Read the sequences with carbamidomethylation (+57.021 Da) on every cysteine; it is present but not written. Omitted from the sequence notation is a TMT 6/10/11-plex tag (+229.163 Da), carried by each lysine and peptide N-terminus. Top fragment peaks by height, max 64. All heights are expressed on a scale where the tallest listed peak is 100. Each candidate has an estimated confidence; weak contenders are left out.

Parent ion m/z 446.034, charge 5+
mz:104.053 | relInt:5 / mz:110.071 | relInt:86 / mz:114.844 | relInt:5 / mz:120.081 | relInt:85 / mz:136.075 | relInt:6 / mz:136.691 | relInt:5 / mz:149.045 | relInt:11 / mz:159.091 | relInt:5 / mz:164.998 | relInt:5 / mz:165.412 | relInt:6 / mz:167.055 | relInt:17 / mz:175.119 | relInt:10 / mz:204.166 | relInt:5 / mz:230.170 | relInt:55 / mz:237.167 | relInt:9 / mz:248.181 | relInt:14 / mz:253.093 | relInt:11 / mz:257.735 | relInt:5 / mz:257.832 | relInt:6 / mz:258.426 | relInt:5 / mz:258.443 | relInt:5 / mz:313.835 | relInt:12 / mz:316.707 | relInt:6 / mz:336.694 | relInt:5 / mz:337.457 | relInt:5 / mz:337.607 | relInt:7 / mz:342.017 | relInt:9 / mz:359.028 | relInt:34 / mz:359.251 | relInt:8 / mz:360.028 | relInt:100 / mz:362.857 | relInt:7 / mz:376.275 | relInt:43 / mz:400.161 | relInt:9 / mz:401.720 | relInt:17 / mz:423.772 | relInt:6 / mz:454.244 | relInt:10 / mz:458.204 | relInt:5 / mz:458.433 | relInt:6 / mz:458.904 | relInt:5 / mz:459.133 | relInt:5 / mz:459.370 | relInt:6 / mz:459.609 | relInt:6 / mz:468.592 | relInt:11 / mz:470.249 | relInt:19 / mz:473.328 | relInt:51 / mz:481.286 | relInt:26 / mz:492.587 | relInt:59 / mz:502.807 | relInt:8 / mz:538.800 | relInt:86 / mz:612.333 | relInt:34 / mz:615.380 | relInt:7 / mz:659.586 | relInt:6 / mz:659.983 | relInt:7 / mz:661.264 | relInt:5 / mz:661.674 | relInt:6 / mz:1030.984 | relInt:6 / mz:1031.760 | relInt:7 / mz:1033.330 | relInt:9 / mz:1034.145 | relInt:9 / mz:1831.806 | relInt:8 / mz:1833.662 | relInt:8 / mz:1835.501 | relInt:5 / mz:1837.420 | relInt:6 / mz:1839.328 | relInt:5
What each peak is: 376.275: y1 +K, 473.328: y2 +P, 237.167: y2(2+), 316.707: b3(2+) +RVF, 423.772: b5(2+) +IT, 481.286: b6(2+) +D, 538.800: b7(2+) +D, 612.333: b8(2+) +F, 454.244: b9(3+) +H, 492.587: b10(3+) +D, 359.251: y1-17, 615.380: b3-17, 253.093: internal HD, 400.161: internal DFH, 104.053: imm M, 110.071: imm H, 120.081: imm F, 230.170: intact tag
Proposed sequence: RVFITDDFHDM(+15.99)MPK
Probability correct: 60%
Next best: RVFITDDFHDMM(+15.99)PK [35%]
Observed mass: 2225.134 Da

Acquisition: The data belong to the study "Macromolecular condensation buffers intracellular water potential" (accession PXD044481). The material is from Mus musculus. Conditions of this sample: material: primary lung fibroblasts; tmt channels: control, hypoosmotic, hyperosmotic, low temperature, high temperature (duplicates) mixed in one run. Proteins were digested with trypsin. Tandem mass spectra were obtained on Q Exactive by means of HCD fragmentation.